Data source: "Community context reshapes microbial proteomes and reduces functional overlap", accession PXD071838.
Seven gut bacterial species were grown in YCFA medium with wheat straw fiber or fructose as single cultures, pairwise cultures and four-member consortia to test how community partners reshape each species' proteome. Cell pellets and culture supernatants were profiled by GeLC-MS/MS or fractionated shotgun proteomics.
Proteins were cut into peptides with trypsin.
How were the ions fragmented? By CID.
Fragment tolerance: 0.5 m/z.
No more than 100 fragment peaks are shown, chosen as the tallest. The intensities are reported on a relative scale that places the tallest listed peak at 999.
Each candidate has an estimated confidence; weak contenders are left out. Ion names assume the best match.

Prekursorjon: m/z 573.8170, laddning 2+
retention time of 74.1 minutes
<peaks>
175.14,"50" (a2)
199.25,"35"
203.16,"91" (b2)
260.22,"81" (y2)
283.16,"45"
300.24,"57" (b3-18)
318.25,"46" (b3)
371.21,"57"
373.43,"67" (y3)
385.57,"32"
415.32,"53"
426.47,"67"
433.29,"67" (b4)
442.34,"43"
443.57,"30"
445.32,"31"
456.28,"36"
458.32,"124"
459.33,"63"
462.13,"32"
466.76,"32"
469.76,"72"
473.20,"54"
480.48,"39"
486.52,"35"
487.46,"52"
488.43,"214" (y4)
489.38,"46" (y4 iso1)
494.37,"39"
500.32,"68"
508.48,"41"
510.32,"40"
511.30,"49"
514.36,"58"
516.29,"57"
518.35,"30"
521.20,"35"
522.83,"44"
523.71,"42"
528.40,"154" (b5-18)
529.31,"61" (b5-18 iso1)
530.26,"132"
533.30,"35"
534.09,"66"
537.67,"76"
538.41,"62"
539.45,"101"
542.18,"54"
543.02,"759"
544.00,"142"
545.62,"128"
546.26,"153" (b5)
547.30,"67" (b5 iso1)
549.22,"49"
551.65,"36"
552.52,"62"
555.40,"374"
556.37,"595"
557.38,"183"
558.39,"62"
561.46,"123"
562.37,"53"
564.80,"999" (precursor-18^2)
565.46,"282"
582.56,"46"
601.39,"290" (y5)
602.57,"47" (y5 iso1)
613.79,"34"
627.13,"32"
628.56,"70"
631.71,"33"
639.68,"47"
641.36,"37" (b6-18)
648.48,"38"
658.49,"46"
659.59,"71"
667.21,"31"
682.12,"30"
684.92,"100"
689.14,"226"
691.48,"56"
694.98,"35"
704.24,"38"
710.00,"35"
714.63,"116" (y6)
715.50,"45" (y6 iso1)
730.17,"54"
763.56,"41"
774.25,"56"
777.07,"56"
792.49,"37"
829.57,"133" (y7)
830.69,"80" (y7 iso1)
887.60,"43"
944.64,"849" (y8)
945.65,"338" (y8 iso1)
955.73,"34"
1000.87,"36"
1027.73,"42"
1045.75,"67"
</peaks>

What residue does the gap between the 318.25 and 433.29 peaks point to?
Spacing 115.04 -> aspartate (D), residue mass 115.03.

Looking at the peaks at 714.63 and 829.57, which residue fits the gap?
That is a gap of 114.94, so it matches aspartate (D) (residue mass 115.03).

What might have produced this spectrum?
TTDDLIDLLK
Chance of being right: 99%
Competing matches: none close

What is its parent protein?
Multiple sugar transport system substrate-binding protein (SAMN02745229_00845, A0A1M5V347, Butyrivibrio fibrisolvens), residues 201 to 210.

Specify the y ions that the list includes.
y2, y3, y4, y5, y6, y7 and y8.

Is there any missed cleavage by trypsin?
No, none.